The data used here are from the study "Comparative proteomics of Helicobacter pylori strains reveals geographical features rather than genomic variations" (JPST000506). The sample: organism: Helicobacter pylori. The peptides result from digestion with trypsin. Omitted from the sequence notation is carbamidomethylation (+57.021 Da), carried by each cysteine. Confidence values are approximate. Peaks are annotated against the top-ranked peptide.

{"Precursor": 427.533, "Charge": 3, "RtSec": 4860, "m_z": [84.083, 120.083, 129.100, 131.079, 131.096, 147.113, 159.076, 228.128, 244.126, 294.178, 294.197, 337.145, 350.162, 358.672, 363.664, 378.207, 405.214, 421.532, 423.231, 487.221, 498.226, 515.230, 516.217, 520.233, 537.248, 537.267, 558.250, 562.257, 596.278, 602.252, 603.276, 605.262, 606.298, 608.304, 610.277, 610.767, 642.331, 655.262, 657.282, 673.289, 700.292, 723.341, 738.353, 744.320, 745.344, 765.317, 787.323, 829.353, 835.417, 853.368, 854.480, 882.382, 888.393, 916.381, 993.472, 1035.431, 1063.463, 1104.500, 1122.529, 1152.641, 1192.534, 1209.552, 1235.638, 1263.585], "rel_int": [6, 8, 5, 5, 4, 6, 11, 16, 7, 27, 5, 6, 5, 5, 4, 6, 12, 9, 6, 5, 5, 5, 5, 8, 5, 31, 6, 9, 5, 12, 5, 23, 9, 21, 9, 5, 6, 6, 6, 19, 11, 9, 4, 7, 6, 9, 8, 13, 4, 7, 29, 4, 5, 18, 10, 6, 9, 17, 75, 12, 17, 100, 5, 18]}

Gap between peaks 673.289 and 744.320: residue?
Observed 71.031, residue mass 71.037, matched to alanine (A).

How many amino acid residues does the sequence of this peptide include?
11 amino acid residues.

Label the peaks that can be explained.
y1 147.113 | y2 294.178 | y3 423.231 | y4 537.267 | y5 608.304 | y6 723.341 | y8 993.472 | y9 1122.529 | y10 1209.552 | b2 159.076 | b6 673.289 | b6^2 337.145 | b7 744.320 | y3-18 405.214 | y4-17 520.233 | y9-18 1104.500 | y10-17 1192.534 | y10-18^2 596.278 | b7-18^2 363.664 | a2 131.079 | precursor-18^3 421.532 | immonium F 120.083

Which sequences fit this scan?
1. ASERNDANEFK	very high

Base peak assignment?
The peak at m/z 1209.552 is assigned to y10, which represents the last 10 residues (SERNDANEFK), charge 1+.

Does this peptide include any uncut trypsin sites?
The enzyme failed to cut after R4, giving a count of 1.